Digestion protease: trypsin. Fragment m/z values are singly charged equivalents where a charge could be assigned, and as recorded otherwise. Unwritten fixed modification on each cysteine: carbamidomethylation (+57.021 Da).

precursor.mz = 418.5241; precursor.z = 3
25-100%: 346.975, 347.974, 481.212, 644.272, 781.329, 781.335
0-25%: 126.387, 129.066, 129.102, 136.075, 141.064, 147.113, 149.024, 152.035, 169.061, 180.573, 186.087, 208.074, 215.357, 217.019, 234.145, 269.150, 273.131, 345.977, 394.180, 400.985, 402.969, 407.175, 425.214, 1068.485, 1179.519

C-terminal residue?
Lysine, K.

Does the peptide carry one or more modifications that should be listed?
Negative.

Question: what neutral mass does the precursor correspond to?
1252.550 Da; that is (m/z − 1.00728) times 3.

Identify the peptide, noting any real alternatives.
GQSSLHYSCSK (99%)

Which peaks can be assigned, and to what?
147.113 [y1] | 234.145 [y2] | 394.180 [y3] | 481.212 [y4] | 644.272 [y5] | 781.329 [y6] | 1068.485 [y9] | 186.087 [b2] | 129.102 [y1-18] | 1179.519 [y10-17] | 169.061 [b2-17] | 425.214 [internal-SSLH] | 136.075 [immonium Y]

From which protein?
26S proteasome non-ATPase regulatory subunit 10-like (LOC113491982, A0A7E5V9R7, Trichoplusia ni), residues 102 to 112.

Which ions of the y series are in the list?
y1, y2, y3, y4, y5, y6 and y9.